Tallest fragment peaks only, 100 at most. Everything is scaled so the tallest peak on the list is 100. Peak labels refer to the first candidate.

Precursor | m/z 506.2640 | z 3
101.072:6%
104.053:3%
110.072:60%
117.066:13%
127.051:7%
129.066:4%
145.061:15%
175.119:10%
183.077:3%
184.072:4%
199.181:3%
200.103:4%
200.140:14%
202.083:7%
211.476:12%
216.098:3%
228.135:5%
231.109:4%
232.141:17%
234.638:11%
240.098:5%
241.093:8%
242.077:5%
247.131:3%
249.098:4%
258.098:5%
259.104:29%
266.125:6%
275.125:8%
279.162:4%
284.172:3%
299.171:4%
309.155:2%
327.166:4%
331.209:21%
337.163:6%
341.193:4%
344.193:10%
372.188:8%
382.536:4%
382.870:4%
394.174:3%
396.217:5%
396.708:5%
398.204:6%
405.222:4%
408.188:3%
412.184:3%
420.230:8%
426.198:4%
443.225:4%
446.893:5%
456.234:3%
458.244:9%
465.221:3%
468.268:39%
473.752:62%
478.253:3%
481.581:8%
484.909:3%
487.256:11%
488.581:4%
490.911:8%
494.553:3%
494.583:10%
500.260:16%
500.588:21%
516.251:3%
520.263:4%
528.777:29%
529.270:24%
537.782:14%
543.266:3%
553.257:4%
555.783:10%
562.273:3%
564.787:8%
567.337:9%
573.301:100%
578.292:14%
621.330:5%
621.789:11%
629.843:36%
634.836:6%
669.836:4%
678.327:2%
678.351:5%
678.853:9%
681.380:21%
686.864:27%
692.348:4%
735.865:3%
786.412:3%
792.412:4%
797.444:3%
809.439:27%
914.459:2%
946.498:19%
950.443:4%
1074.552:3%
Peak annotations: 573.30 -> y10 2+ | 473.75 -> y8 2+ | 110.07 -> imm(H) | 468.27 -> y4 | 629.84 -> y11 2+ | 259.10 -> b3 | 686.86 -> y12 2+ | 809.44 -> y7 | 529.27 -> y9-NH3 2+ | 681.38 -> y6 | 500.59 -> parent-NH3 3+ | 331.21 -> y3 | 946.50 -> y8 | 232.14 -> y2 | 500.26 -> parent-H2O 3+ | 145.06 -> b2 | 200.14 -> NL-CO internal | 537.78 -> y9 2+ | 117.07 -> a2 | 487.26 -> y13 3+ | 234.64 -> y4 2+ | 344.19 -> a4 | 175.12 -> y1 | 458.24 -> y12 3+ | 567.34 -> y5 | 564.79 -> y10-NH3 2+ | 241.09 -> b3-H2O | 372.19 -> b4 | 420.23 -> y11 3+ | 127.05 -> b2-H2O | 202.08 -> SN internal | 266.13 -> QH internal | 337.16 -> AQH internal | 101.07 -> imm(Q) | 396.71 -> y7-NH3 2+ | 621.33 -> y11-NH3 2+ | 242.08 -> b3-NH3 | 678.35 -> y12-NH3 2+ | 228.14 -> NL internal | 200.10 -> AQ internal | 443.23 -> b5 | 950.44 -> b9 | 426.20 -> b5-NH3 | 341.19 -> y6 2+ | 792.41 -> y7-NH3 | 405.22 -> y7 2+ | 299.17 -> NLA internal | 184.07 -> SN-H2O internal | 231.11 -> a3 | 284.17 -> y5 2+ | 516.25 -> b10-H2O 2+ | 1074.55 -> y9 | 465.22 -> AQHQ internal
First choice: GSNLAQHQNVHVGR [0.99]
Chemical formula: C62H101N25O20 | Calculated mass: 1515.7655 Da | Precursor mass error: +3.1 ppm | Bond coverage: 13 of 13 | Source protein: Zinc finger protein 790 (ZNF790, Q6PG37) | Protein positions: 378-391 | Protein's organism: Homo sapiens | Observed mass: 1515.770 Da | Order taken from the database: none

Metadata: Sample organism: Homo sapiens. Recorded for this sample: strain: U2OS; material: cells; method: Q Exactive HF; fraction: F4. Proteolytic enzyme: trypsin. How were the ions fragmented? By HCD.